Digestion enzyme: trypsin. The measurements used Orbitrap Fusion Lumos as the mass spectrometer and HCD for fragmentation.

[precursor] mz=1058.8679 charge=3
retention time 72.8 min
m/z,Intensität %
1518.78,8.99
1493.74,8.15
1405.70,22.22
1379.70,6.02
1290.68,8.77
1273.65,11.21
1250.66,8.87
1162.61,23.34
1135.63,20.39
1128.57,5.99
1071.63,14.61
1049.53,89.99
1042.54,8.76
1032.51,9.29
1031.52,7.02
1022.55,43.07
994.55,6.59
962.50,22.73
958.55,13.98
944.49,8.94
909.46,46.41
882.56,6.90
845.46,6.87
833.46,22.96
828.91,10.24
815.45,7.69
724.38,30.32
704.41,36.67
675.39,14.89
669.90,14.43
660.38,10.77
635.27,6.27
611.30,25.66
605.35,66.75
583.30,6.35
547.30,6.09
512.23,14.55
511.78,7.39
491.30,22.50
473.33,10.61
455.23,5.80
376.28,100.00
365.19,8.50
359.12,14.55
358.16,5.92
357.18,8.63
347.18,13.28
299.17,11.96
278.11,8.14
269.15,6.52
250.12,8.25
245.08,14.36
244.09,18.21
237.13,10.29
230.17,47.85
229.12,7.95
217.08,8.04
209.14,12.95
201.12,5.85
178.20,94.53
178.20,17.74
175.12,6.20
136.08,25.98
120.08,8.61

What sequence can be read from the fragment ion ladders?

The precursor's neutral mass is 3173.582 Da, given m/z 1058.8679 and charge 3+.

From a start of water plus a proton (19.018), the y ions read from the C-terminal end:
y1 376.28: +357.26 = K(+229.16)
y2 491.30: +115.02 = D
y3 605.35: +114.05 = N
y4 704.41: +99.06 = V
y5 833.46: +129.05 = E
y6 962.50: +129.04 = E
y7 1049.53: +87.03 = S
y8 1162.61: +113.08 = L/I
y9 1290.68: +128.07 = Q
y10 1405.70: +115.02 = D
y11 1518.78: +113.08 = L/I
From the last y ion to the intact peptide (MH+): 1655.81 = a gap that this step does not resolve

b ions in order from the N-terminus, measured from a proton (1.007):
b2 237.13: +236.12 = a gap consistent with H + V
b3 365.19: +128.06 = Q
b4 512.23: +147.04 = M(+15.99)
b5 611.30: +99.07 = V
b6 724.38: +113.08 = L/I
b8 909.46: +185.08 = a gap consistent with A + N, or G + Q
b9 1022.55: +113.09 = L/I
b10 1135.63: +113.08 = L/I
b11 1250.66: +115.03 = D
b12 1379.70: +129.04 = E
b13 1493.74: +114.04 = N

From b 1493.74, y 1518.78 and the neutral mass: 163.08 = Y

That gives [236.12 Da]QM[Oxidation]VL[185.08 Da]LLDENYLDQLSEEVNDK[TMT6plex]; these steps do not settle the rest. Any L could be I.

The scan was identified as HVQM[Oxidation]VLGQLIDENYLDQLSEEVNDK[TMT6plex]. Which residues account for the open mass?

- HV: calculated 236.127, observed 236.12
- GQ: calculated 185.080, observed 185.08
The whole peptide comes to 3173.575 Da, against 3173.582 measured.

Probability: 0.99
Labelled peaks:
136.08	Imm-Y
201.12	int LS
209.14	a2
217.08	int SE
229.12	int ID
230.17	whole tag
237.13	b2
244.09	int EN
245.08	int DE
250.12	int NY-CO
278.11	int NY
299.17	int LGQ
347.18	b3-H2O
357.18	int LDQ
358.16	int IDE
359.12	int DEN
365.19	b3
376.28	y1
455.23	b8++
491.30	y2
511.78	b9++
512.23	b4
547.30	b5-CH4SO
583.30	a5
605.35	y3
611.30	b5
660.38	b6-CH4SO
704.41	y4
724.38	b6
815.45	y5-H2O
828.91	b14++
833.46	y5
845.46	b8-CH4SO
909.46	b8
944.49	y6-H2O
958.55	b9-CH4SO
962.50	y6
994.55	a9
1022.55	b9
1031.52	y7-H2O
1032.51	y7-NH3
1049.53	y7
1071.63	b10-CH4SO
1135.63	b10
1162.61	y8
1250.66	b11
1273.65	y9-NH3
1290.68	y9
1379.70	b12
1405.70	y10
1493.74	b13
1518.78	y11